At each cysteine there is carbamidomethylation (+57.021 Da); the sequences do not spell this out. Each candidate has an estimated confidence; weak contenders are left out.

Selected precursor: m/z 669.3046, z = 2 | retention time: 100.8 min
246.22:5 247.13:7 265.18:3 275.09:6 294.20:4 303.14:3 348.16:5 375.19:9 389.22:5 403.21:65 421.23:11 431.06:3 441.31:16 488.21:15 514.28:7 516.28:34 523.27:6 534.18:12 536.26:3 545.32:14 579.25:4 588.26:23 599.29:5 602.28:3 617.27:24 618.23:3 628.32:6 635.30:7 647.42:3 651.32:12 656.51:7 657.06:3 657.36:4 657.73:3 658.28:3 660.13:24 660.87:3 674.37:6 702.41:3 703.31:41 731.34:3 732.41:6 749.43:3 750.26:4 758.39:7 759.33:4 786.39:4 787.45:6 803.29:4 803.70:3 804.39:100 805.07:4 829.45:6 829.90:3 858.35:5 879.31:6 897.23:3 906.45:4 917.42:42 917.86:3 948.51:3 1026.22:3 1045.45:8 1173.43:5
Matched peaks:
- 294.20: y(2) +M(+15.99)K
- 441.31: y(3) +F
- 588.26: y(4) +F
- 703.31: y(5) +D
- 804.39: y(6) +T
- 917.42: y(7) +I
- 1045.45: y(8) +Q
- 523.27: y(8)^2
- 421.23: b(3) +EYQ
- 534.18: b(4) +I
- 635.30: b(5) +T
- 750.26: b(6) +D
- 786.39: y(6)-18
- 275.09: b(2)-18
- 516.28: b(4)-18
- 617.27: b(5)-18
- 732.41: b(6)-18
- 879.31: b(7)-18
- 1173.43: b(9)-18
- 265.18: a(2)
- 660.13: parent-18^2
What it could be:
* EYQITDFFM(+15.99)K	0.99
Modifications: oxidation on M9 | Theoretical neutral mass: 1336.6009 Da | Cleavages seen: 7 of 9 | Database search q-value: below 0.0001 | Protein match: Small ribosomal subunit protein uS5 (AB1Y20_004069, A0AB34J8R8) | Position in protein: 78-87 | Order not fixed by the main ion series: E1-Y2, M9-K10

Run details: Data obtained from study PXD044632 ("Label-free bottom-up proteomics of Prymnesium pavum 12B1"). The specimen is from Prymnesium parvum. The sample was digested using trypsin. Peptides were fragmented with CID and the spectra were recorded on Orbitrap Fusion. The fragment scans are low resolution (about ±0.5 m/z).